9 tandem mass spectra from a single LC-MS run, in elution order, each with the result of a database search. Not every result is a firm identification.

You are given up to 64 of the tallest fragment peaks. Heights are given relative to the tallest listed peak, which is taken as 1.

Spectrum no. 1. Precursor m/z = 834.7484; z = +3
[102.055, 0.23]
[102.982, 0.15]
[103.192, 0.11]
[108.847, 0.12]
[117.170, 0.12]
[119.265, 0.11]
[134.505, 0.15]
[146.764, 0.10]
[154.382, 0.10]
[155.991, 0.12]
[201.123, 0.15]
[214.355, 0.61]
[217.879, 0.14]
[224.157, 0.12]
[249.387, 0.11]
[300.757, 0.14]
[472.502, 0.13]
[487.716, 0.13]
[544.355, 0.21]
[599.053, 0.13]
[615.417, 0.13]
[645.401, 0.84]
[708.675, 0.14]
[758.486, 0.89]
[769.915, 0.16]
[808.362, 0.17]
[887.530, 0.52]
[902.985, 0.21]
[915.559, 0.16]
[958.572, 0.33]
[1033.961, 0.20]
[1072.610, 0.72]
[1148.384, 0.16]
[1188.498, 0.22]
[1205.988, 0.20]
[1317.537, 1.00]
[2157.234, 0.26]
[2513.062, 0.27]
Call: EVTERAEDEEEINAELTAK(ac)KR
How sure: 50%
Lower-ranked matches: EVTERAEDEEEINAELTAKK(ac)R (40%)
These differ only in where the modification sits.
Observed mass: 2501.223 Da
Explained peaks for the leading candidate: [(102.055, "a1"), (201.123, "a2"), (544.355, "y4"), (645.401, "y5"), (758.486, "y6"), (808.362, "b14 2+"), (887.530, "y7"), (958.572, "y8"), (1072.610, "y9"), (1188.498, "b10"), (1317.537, "b11")]

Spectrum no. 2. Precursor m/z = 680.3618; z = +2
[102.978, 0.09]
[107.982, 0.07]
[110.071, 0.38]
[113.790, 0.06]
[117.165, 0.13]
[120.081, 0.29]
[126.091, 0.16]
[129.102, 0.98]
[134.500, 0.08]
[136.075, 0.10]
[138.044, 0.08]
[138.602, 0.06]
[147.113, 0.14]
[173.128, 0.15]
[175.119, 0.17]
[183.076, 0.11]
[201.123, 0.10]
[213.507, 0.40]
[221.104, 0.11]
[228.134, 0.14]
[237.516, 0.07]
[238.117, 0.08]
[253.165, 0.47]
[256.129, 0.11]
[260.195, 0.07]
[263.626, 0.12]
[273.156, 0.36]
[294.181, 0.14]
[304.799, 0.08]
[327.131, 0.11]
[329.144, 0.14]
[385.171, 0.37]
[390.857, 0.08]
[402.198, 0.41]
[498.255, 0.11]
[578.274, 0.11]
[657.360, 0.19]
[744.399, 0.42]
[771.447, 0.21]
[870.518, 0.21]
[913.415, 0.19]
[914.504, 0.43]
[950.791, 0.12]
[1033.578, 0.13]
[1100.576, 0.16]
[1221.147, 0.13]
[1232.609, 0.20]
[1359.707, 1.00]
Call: KMWK(ac)SPNGTIR
How sure: 90%
Modifications: acetylation on K4
Calculated monoisotopic mass: 1358.7129 Da
Bond coverage: 5 of 10
Protein's organism: Mus musculus
Observed mass: 1358.709 Da
Order not shown by the fragments: K1-M2, P6-I10
Explained peaks: [(126.091, "K(ac)-NH3 immonium"), (175.119, "y1"), (657.360, "y6"), (744.399, "y7"), (914.504, "y8"), (1100.576, "y9")]

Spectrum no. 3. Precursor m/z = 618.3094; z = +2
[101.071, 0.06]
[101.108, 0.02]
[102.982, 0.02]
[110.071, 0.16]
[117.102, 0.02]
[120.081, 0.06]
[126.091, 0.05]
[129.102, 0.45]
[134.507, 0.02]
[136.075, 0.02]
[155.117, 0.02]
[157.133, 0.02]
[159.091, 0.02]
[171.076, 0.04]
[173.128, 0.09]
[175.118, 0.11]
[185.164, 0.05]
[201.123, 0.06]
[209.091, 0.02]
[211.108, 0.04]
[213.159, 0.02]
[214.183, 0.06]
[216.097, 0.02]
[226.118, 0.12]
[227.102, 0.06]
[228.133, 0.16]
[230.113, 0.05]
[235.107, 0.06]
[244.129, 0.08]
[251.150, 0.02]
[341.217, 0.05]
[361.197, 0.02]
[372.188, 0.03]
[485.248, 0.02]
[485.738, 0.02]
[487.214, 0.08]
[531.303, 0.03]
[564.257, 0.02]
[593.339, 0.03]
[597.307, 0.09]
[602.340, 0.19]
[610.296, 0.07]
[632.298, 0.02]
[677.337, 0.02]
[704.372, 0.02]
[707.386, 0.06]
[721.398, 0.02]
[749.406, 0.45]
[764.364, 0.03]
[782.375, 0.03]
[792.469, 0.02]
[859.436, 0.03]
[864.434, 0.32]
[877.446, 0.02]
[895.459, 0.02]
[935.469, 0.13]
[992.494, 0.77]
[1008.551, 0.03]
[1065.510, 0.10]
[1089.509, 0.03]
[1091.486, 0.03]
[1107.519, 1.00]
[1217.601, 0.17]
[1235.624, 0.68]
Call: KDGADFAK(ac)WR
How sure: 99%
Modifications: acetylation on K8
Calculated monoisotopic mass: 1234.6095 Da
Bond coverage: 9 of 9
Observed mass: 1234.604 Da
Order not shown by the fragments: none
Explained peaks: [(101.108, "a1"), (120.081, "F immonium"), (126.091, "K(ac)-NH3 immonium"), (159.091, "W immonium"), (175.118, "y1"), (226.118, "b2-H2O"), (227.102, "b2-NH3"), (235.107, "b5-H2O 2+"), (244.129, "b2"), (361.197, "y2"), (372.188, "b4"), (487.214, "b5"), (531.303, "y3"), (602.340, "y4"), (749.406, "y5"), (864.434, "y6"), (935.469, "y7"), (992.494, "y8"), (1089.509, "y9-H2O"), (1107.519, "y9")]

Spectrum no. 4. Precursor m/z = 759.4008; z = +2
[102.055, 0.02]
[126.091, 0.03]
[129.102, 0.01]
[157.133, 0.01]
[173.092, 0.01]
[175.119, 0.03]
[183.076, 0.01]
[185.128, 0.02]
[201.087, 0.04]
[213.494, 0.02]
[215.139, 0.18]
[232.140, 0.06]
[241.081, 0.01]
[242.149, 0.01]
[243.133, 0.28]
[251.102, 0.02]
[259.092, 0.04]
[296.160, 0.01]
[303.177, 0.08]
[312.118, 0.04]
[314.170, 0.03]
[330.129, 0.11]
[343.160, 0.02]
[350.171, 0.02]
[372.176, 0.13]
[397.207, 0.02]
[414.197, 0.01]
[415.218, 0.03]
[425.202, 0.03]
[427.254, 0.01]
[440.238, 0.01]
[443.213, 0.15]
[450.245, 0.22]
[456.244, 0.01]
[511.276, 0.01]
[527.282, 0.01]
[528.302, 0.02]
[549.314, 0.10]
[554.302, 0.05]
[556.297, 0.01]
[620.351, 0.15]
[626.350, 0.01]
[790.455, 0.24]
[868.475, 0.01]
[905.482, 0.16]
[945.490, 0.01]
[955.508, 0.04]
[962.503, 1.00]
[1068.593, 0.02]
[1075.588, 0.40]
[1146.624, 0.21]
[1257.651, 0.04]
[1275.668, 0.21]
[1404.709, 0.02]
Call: IEEALGDK(ac)AVFAGR
How sure: 99%
Modifications: acetylation on K8
Calculated monoisotopic mass: 1516.7886 Da
Bond coverage: 13 of 13
Protein's organism: Mus musculus
Observed mass: 1516.787 Da
Order not shown by the fragments: none
Explained peaks: [(102.055, "E immonium"), (126.091, "K(ac)-NH3 immonium"), (157.133, "AL-CO internal"), (173.092, "EA-CO internal"), (175.119, "y1"), (183.076, "EA-H2O internal"), (185.128, "AL internal"), (201.087, "EA internal"), (215.139, "a2"), (232.140, "y2"), (241.081, "EE-H2O internal"), (242.149, "K(ac)A internal"), (243.133, "b2"), (259.092, "EE internal"), (296.160, "EAL-H2O internal"), (303.177, "y3"), (312.118, "EEA-H2O internal"), (314.170, "EAL internal"), (330.129, "EEA internal"), (343.160, "GDK(ac) internal"), (372.176, "b3"), (414.197, "GDK(ac)A internal"), (415.218, "a4"), (425.202, "b4-H2O"), (443.213, "b4"), (450.245, "y4"), (456.244, "LGDK(ac) internal"), (528.302, "a5"), (549.314, "y5"), (556.297, "b5"), (620.351, "y6"), (790.455, "y7"), (905.482, "y8"), (962.503, "y9"), (1075.588, "y10"), (1146.624, "y11"), (1257.651, "y12-H2O"), (1275.668, "y12"), (1404.709, "y13")]
Likely also present: SYVVLSWKPPGQR, 2+, precursor 758.91. Ions: b2 251.102, b3 350.171, y5 554.302, y7 868.475, y8 955.508, y9 1068.593

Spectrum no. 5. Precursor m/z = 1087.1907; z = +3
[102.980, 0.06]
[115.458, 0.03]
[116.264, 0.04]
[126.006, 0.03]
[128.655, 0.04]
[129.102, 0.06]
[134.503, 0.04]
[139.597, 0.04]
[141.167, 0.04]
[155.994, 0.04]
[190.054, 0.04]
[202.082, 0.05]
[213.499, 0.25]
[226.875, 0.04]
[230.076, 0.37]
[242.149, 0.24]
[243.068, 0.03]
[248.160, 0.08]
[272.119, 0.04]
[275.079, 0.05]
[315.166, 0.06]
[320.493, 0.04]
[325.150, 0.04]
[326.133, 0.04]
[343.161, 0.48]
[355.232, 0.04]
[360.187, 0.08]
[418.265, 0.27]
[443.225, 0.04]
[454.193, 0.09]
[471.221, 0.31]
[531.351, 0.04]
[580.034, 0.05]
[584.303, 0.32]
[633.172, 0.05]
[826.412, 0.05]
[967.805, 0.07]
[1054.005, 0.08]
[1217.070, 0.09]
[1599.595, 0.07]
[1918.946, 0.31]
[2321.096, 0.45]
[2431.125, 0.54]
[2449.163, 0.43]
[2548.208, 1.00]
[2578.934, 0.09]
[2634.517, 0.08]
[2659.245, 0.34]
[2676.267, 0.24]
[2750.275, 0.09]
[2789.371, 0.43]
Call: NDLQLQVQSEADSLADAEERC(cam)DQLIK(ac)TK
How sure: 90%
Modifications: carbamidomethylation on C21 and acetylation on K26
Calculated monoisotopic mass: 3258.5674 Da
Bond coverage: 11 of 27
Protein's organism: Mus musculus
Observed mass: 3258.550 Da
Order not shown by the fragments: N1-D2, S9-D12, S13-L24, T27-K28
Explained peaks: [(129.102, "y1-H2O"), (202.082, "a2"), (230.076, "b2"), (242.149, "LQ internal"), (248.160, "y2"), (315.166, "a3"), (325.150, "b3-H2O"), (326.133, "b3-NH3"), (343.161, "b3"), (355.232, "LQL internal"), (418.265, "y3"), (443.225, "a4"), (454.193, "b4-NH3"), (471.221, "b4"), (531.351, "y4"), (584.303, "b5"), (1918.946, "y16"), (2321.096, "y20"), (2431.125, "y21-H2O"), (2449.163, "y21"), (2548.208, "y22"), (2659.245, "y23-NH3"), (2676.267, "y23"), (2789.371, "y24")]

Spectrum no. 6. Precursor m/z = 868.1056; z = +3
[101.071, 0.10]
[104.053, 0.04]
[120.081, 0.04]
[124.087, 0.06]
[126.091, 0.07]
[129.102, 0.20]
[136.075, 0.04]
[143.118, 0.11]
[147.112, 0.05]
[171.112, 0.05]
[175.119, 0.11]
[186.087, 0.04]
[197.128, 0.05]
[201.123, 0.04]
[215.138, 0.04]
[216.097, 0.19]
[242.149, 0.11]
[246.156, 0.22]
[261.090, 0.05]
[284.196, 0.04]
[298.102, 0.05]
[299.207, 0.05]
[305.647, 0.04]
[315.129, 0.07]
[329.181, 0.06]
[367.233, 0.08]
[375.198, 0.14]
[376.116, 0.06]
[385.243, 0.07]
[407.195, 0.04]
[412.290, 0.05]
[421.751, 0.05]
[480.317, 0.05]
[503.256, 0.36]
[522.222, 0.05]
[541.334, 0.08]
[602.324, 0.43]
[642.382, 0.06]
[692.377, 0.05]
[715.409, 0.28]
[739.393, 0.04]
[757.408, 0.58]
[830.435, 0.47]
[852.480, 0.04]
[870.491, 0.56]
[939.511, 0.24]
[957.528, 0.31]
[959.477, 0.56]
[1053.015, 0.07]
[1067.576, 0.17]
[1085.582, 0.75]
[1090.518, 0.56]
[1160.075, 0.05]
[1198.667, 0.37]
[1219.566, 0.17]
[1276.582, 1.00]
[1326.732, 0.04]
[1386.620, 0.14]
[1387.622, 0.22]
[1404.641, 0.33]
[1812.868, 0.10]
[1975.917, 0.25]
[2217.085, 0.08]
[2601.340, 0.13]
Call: KK(ac)LETDISQIQGEMEDIVQEAR
How sure: 95%
Modifications: acetylation on K2
Calculated monoisotopic mass: 2601.2956 Da
Bond coverage: 20 of 21
Observed mass: 2601.295 Da
Order not shown by the fragments: K1-K2
Explained peaks: [(101.071, "Q immonium"), (104.053, "M immonium"), (126.091, "K(ac)-NH3 immonium"), (143.118, "K(ac) immonium"), (175.119, "y1"), (186.087, "QG internal"), (201.123, "IS internal"), (216.097, "SQ internal"), (242.149, "QI internal"), (246.156, "y2"), (261.090, "EM internal"), (284.196, "K(ac)L internal"), (299.207, "b2"), (315.129, "QGE internal"), (329.181, "ISQ internal"), (375.198, "y3"), (376.116, "MED internal"), (412.290, "b3"), (503.256, "y4"), (541.334, "b4"), (602.324, "y5"), (642.382, "b5"), (692.377, "b12 2+"), (715.409, "y6"), (739.393, "b6-H2O"), (757.408, "b6"), (830.435, "y7"), (852.480, "b7-H2O"), (870.491, "b7"), (939.511, "b8-H2O"), (957.528, "b8"), (959.477, "y8"), (1067.576, "b9-H2O"), (1085.582, "b9"), (1090.518, "y9"), (1198.667, "b10"), (1219.566, "y10"), (1276.582, "y11"), (1326.732, "b11"), (1386.620, "y12-H2O"), (1387.622, "y12-NH3"), (1404.641, "y12")]

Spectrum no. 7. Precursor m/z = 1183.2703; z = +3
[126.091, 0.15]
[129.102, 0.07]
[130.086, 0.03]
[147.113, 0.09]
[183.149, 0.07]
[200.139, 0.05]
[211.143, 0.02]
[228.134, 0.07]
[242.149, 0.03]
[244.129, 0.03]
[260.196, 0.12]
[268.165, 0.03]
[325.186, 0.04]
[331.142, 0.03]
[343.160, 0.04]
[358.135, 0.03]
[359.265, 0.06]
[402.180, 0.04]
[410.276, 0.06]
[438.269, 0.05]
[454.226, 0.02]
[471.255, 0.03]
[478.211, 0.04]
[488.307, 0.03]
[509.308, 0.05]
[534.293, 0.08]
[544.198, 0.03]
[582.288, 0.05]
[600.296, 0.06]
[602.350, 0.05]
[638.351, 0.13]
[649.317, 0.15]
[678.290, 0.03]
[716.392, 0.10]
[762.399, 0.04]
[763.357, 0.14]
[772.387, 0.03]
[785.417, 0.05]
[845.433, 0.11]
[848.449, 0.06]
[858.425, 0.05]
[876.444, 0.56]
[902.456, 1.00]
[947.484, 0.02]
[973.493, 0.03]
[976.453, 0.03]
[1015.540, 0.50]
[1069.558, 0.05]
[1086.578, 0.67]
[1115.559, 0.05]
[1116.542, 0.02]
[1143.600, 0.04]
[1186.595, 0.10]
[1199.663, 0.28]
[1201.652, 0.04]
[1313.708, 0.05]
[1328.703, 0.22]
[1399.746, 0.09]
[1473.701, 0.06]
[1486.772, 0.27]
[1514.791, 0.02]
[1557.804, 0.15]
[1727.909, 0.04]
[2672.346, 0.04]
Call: NLDKEYLPIGGLAEFC(cam)K(ac)ASAELALGENNEVLK
How sure: 99%
Modifications: carbamidomethylation on C16 and acetylation on K17
Calculated monoisotopic mass: 3546.7916 Da
Bond coverage: 25 of 31
Protein's organism: Mus musculus
Observed mass: 3546.789 Da
Order not shown by the fragments: N1-L2, G11-L12, A13-C16, L22-A23
Explained peaks: [(126.091, "K(ac)-NH3 immonium"), (129.102, "y1-H2O"), (130.086, "y1-NH3"), (147.113, "y1"), (183.149, "LP-CO internal"), (200.139, "a2"), (211.143, "LP internal"), (228.134, "b2"), (242.149, "K(ac)A internal"), (244.129, "DK internal"), (260.196, "y2"), (268.165, "PIG internal"), (325.186, "PIGG internal"), (331.142, "C(cam)K(ac) internal"), (343.160, "b3"), (358.135, "ENN internal"), (359.265, "y3"), (402.180, "C(cam)K(ac)A internal"), (438.269, "PIGGL internal"), (454.226, "b4-NH3"), (471.255, "b4"), (478.211, "FC(cam)K(ac) internal"), (488.307, "y4"), (509.308, "PIGGLA internal"), (534.293, "KEYL internal"), (582.288, "b5-H2O"), (600.296, "b5"), (602.350, "y5"), (716.392, "y6"), (763.357, "b6"), (845.433, "y7"), (848.449, "a7"), (876.444, "b7"), (902.456, "y8"), (973.493, "b8"), (1015.540, "y9"), (1069.558, "b9-NH3"), (1086.578, "b9"), (1143.600, "b10"), (1199.663, "y11"), (1313.708, "b12"), (1328.703, "y12"), (1399.746, "y13"), (1486.772, "y14"), (1557.804, "y15"), (1727.909, "y16"), (2672.346, "y25")]

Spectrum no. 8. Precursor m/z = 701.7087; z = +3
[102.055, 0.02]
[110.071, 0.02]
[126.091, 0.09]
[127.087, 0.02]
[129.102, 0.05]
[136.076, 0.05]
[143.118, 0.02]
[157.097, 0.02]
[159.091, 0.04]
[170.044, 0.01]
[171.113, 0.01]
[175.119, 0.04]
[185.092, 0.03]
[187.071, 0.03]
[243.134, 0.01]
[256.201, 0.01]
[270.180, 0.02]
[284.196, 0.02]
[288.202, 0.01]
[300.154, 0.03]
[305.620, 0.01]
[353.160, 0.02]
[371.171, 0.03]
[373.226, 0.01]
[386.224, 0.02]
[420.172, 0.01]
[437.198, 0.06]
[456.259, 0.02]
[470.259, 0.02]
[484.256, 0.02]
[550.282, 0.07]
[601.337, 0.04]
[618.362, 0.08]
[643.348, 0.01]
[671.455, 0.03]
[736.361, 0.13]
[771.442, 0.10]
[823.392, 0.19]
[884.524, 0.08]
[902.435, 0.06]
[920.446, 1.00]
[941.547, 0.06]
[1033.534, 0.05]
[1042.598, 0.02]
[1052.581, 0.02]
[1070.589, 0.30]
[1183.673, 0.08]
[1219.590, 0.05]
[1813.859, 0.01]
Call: KLMEVK(ac)LGELPSWIMMR
How sure: 99%
Modifications: acetylation on K6
Calculated monoisotopic mass: 2102.1090 Da
Bond coverage: 12 of 16
Protein's organism: Mus musculus
Observed mass: 2102.104 Da
Order not shown by the fragments: K1-M3, E4-V5
Explained peaks: [(102.055, "E immonium"), (126.091, "K(ac)-NH3 immonium"), (143.118, "K(ac) immonium"), (157.097, "PS-CO internal"), (159.091, "W immonium"), (171.113, "LG internal"), (175.119, "y1"), (185.092, "PS internal"), (187.071, "GE internal"), (243.134, "EL internal"), (256.201, "K(ac)L-CO internal"), (270.180, "VK(ac) internal"), (284.196, "K(ac)L internal"), (300.154, "LGE internal"), (353.160, "PSW-H2O internal"), (371.171, "PSW internal"), (373.226, "b3"), (386.224, "b6 2+"), (420.172, "y3-NH3"), (437.198, "y3"), (470.259, "K(ac)LGE internal"), (484.256, "b4-H2O"), (550.282, "y4"), (601.337, "b5"), (736.361, "y5"), (771.442, "b6"), (823.392, "y6"), (884.524, "b7"), (902.435, "y7-H2O"), (920.446, "y7"), (941.547, "b8"), (1033.534, "y8"), (1042.598, "a9"), (1052.581, "b9-H2O"), (1070.589, "b9"), (1183.673, "b10"), (1219.590, "y10")]

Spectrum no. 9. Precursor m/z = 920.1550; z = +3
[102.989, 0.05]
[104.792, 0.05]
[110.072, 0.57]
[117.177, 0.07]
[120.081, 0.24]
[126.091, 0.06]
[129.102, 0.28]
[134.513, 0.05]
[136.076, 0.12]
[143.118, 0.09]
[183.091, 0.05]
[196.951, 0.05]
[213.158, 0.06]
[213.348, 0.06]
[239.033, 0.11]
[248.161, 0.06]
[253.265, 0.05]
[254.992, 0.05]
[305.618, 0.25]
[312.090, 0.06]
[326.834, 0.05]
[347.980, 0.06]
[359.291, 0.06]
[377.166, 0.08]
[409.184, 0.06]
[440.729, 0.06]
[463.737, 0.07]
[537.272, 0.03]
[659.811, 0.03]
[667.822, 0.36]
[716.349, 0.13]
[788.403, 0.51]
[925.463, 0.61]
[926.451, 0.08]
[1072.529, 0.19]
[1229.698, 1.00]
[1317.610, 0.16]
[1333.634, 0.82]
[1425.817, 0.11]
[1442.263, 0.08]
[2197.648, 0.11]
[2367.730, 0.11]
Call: QDRFAGLHFFNPVPMMK(ac)LVEVIK
How sure: 60%
Lower-ranked matches: something else (40%)
Observed mass: 2757.443 Da
Explained peaks: [(110.072, "H immonium"), (120.081, "F immonium"), (126.091, "K(ac)-NH3 immonium"), (129.102, "y1-H2O"), (143.118, "K(ac) immonium"), (213.158, "LV internal"), (409.184, "FFN internal"), (788.403, "b7"), (925.463, "b8"), (1072.529, "b9"), (1229.698, "y10"), (1333.634, "b11"), (1425.817, "y12")]

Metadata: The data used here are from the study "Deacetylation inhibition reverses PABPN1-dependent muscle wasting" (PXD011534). Species of origin: Mus musculus. The study asks how reduced PABPN1 levels cause muscle wasting by comparing proteome and acetylome of mouse muscles expressing shRNA against PABPN1 with control muscles. Acetylated peptides were enriched with anti-acetyl-lysine beads and analysed alongside total proteomes. Proteolysis: trypsin. Instrument of acquisition: Q Exactive.